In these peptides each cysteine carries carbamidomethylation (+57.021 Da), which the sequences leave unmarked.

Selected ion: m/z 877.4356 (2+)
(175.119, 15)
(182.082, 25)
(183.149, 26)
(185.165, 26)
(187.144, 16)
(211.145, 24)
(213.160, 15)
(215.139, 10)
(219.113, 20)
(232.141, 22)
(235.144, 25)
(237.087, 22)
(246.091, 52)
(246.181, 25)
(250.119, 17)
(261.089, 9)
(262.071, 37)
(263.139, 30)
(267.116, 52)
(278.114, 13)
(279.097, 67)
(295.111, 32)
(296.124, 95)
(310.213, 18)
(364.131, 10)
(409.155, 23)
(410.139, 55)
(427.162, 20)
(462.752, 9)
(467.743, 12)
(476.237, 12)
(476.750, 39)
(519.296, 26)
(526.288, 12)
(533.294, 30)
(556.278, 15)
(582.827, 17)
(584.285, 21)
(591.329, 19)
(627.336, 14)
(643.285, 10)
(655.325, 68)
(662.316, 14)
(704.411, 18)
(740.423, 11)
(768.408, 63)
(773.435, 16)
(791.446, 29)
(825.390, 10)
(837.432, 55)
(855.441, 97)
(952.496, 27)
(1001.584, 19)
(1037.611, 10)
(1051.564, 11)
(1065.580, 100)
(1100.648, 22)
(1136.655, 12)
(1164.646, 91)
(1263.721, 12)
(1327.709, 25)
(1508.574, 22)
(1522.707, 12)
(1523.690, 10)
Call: IVSM[+15.9949]HALSPIVYMNY
Confidence in the match: medium, 80%
Also possible: IVSMH[+15.9949]ALSPIVYMNY (very low, 20%)
The peaks do not settle the modification site.
Organism: Bombyx mori
Interpreted peaks, taking the likeliest candidate:
b10	1065.580
b8	855.441
y2	296.124
b11	1164.646
b6	655.325
y2-NH3	279.097
b7	768.408
y3-NH3	410.139
b8-H2O	837.432
YM-CO internal	267.116
MN internal	246.091
b9^2	476.750
YM internal	295.111
b10^2	533.294
VY internal	263.139
b8-CH4SO	791.446
b9	952.496
a2	185.165
PI-CO internal	183.149
y1	182.082
b12	1327.709
VY-CO internal	235.144
PI internal	211.145
y3-H2O	409.155
b11-CH4SO	1100.648
b5	584.285
y3	427.162
b6-CH4SO	591.329
b10-CH4SO	1001.584
PIV internal	310.213
b7-CH4SO	704.411
b11^2	582.827
b2	213.160
y2-H2O	278.114
a11	1136.655
b9-H2O^2	467.743

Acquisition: Organism(s): Bombyx mori. Conditions of this sample: material: whole animal; time: egg, freshly laid (white); stage: egg. Digestion protease: trypsin. Spectra from Orbitrap Exploris 480, fragmentation method HCD.